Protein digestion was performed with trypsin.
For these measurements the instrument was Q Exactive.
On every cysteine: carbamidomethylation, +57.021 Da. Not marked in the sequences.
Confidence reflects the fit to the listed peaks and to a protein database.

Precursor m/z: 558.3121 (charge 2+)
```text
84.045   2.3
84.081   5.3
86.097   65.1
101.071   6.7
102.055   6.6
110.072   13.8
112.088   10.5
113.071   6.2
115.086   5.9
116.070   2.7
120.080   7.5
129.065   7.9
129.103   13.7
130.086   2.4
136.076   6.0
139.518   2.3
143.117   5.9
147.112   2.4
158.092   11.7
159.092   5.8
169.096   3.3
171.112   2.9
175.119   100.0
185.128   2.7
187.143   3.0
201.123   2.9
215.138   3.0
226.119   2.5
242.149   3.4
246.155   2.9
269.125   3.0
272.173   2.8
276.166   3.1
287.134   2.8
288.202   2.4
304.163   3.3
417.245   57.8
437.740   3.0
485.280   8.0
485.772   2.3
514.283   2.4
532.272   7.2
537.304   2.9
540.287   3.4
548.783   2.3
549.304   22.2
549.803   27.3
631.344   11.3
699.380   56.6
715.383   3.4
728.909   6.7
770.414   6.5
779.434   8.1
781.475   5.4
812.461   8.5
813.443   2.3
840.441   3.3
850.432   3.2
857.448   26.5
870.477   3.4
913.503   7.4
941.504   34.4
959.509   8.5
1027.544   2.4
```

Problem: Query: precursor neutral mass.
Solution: 1114.610 Da, from (m/z − 1.00728) × 2.

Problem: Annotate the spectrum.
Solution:
y1 +R	175.119
y2 +E	304.163
y3 +I	417.245
y4 +D	532.272
y5 +V	631.344
y7^2+ +SR	437.740
b2 +AG	129.065
b3 +I	242.149
b5 +SR	485.280
b7 +VD	699.380
b8 +I	812.461
b9 +E	941.504
y1-NH3	158.092
y2-NH3	287.134
y6-NH3	770.414
y7-NH3	857.448
y8-NH3^2+	485.772
y9-NH3	1027.544
y9-NH3^2+	514.283
a2	101.071
parent-H2O^2+	549.304
parent-NH3^2+	549.803
internal GI-CO	143.117
internal GI	171.112
internal IS	201.123
imm(E-H2O)	84.045
imm(L/I)	86.097
imm(E)	102.055
imm(R-NH3)	112.088

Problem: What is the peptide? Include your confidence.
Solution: {"AGISRVDIER": 0.99}